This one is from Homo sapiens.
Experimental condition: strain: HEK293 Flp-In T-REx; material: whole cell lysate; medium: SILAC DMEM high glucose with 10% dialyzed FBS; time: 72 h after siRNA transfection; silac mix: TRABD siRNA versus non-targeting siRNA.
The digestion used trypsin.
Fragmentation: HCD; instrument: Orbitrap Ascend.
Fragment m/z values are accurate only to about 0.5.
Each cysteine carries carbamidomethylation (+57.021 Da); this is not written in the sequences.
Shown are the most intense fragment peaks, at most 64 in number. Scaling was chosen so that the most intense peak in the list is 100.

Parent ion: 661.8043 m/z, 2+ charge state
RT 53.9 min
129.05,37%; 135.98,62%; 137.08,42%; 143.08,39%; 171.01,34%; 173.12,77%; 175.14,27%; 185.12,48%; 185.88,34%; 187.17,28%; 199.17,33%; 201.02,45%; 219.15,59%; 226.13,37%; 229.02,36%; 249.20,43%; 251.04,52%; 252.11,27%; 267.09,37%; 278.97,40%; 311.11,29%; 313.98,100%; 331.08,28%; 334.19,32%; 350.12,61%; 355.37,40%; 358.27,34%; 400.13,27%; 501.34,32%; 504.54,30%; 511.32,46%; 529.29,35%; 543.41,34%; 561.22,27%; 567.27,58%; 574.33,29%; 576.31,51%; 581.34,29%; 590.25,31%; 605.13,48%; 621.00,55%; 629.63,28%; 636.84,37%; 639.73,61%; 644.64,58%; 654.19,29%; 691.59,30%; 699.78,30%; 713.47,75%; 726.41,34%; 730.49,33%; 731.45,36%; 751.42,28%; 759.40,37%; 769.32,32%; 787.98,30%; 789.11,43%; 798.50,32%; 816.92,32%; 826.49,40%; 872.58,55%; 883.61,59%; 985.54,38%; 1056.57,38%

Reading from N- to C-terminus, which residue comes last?
That is arginine (R).

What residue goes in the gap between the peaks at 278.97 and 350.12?
The peaks are 71.15 apart, matching alanine (A) with residue mass 71.04.

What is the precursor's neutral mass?
1321.594 Da = 2 × (m/z − 1.00728).

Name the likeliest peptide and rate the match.
DYAFIHFDER(+10) (99%)

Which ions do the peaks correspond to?
* 185.12 = y1
* 313.98 = y2
* 576.31 = y4
* 713.47 = y5
* 826.49 = y6
* 278.97 = b2
* 350.12 = b3
* 251.04 = a2
* 135.98 = imm Y

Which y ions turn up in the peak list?
y1, y2, y4, y5 and y6.

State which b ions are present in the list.
b2 and b3.